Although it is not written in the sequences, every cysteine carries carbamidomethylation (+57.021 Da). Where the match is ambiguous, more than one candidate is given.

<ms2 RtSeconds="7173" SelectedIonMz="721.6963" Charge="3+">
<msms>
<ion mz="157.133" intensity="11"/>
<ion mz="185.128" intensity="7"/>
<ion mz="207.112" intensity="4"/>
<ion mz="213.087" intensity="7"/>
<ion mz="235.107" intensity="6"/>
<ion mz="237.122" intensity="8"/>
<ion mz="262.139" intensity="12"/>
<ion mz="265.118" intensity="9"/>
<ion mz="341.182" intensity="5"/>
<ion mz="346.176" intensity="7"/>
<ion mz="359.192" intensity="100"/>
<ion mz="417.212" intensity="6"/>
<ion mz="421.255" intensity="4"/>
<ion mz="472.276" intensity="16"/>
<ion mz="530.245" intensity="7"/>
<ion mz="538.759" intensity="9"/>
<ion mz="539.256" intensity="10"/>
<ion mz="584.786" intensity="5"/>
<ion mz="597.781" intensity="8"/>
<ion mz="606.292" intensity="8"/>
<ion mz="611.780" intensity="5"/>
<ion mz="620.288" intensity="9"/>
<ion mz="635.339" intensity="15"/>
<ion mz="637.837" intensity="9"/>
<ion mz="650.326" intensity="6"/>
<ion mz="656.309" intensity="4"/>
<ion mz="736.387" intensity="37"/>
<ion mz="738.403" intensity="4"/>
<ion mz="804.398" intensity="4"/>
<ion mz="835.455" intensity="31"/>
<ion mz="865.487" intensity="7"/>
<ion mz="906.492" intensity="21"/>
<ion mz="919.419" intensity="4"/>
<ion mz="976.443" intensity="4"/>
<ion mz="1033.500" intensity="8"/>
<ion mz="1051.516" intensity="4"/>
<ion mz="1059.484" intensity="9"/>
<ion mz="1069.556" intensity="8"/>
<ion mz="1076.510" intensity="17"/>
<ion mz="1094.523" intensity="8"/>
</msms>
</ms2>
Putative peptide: AIVHDNK[Carbamyl]DGTYAVTYIPDK
P(correct): 70%
Competing matches: [Carbamyl]-AIVHDNKDGTYAVTYIPDK 25%
Protein: Filamin-B (FLNB, O75369)
Residues: 1566-1584
Organism: Homo sapiens
Fragment matches, assuming the first:
y2+	262.139
y3+	359.192
y4+	472.276
y5+	635.339
y6+	736.387
y7+	835.455
y8+	906.492
y9+	1069.556
b2+	185.128
b4+	421.255
b6+	650.326
b10+	1094.523
y3-H2O+	341.182
b7-NH3+	804.398
b8-NH3+	919.419
b9-NH3+	976.443
b10-H2O+	1076.510
b10-H2O++	538.759
b10-NH3++	539.256
b11-H2O++	620.288
a2+	157.133
YA-CO internal	207.112
PD internal	213.087
YA internal	235.107
TY-CO internal	237.122
TY internal	265.118

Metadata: The sample material stems from Homo sapiens. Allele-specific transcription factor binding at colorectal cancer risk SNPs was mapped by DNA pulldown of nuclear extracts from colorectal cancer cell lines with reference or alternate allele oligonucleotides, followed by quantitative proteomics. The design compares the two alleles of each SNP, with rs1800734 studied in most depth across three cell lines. Experimental condition: strain: LoVo. Proteins were cut into peptides with trypsin. The method of fragmentation was HCD.